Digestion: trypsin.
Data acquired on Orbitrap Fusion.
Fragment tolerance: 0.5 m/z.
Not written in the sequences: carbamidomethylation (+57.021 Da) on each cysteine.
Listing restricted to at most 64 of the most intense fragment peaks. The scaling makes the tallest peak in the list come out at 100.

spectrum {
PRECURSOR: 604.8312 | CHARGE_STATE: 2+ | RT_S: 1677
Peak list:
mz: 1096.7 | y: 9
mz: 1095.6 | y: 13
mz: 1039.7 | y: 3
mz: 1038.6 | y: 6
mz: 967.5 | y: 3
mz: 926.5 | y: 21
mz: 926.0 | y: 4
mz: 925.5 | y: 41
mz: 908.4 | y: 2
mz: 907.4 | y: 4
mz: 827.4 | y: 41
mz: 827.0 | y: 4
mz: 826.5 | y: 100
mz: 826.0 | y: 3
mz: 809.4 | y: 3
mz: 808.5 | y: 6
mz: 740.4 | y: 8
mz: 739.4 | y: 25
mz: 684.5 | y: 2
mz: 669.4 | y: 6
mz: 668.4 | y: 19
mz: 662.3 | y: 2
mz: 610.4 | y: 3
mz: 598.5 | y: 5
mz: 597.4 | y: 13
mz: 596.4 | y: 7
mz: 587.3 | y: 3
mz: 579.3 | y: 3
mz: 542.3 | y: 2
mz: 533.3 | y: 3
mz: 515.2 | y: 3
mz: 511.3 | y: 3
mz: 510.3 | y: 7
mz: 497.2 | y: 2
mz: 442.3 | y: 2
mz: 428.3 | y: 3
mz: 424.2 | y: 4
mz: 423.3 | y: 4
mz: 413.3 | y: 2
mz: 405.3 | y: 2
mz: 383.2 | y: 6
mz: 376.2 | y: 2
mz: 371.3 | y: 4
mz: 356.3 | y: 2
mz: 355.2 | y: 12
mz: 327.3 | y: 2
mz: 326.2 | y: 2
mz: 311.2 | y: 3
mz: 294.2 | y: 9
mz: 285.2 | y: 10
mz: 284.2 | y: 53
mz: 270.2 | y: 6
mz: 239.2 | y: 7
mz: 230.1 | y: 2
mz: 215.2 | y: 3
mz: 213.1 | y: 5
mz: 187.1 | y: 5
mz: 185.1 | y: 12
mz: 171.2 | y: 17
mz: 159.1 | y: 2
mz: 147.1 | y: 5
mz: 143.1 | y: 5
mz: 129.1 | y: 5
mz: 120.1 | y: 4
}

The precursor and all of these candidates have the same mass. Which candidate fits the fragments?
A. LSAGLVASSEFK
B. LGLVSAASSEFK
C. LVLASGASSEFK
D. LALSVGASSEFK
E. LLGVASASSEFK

B

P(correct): 0.99
Ions assigned: 147.1 = y1, 294.2 = y2, 423.3 = y3, 510.3 = y4, 597.4 = y5, 668.4 = y6, 739.4 = y7, 826.5 = y8, 925.5 = y9, 1038.6 = y10, 1095.6 = y11, 171.2 = b2, 284.2 = b3, 383.2 = b4, 129.1 = y1-H2O, 405.3 = y3-H2O, 579.3 = y5-H2O, 808.5 = y8-H2O, 907.4 = y9-H2O, 143.1 = a2, 355.2 = a4, 442.3 = a5, 120.1 = immonium F, 511.3 = y4 M+1, 598.5 = y5 M+1, 669.4 = y6 M+1, 740.4 = y7 M+1, 1039.7 = y10 M+1, 1096.7 = y11 M+1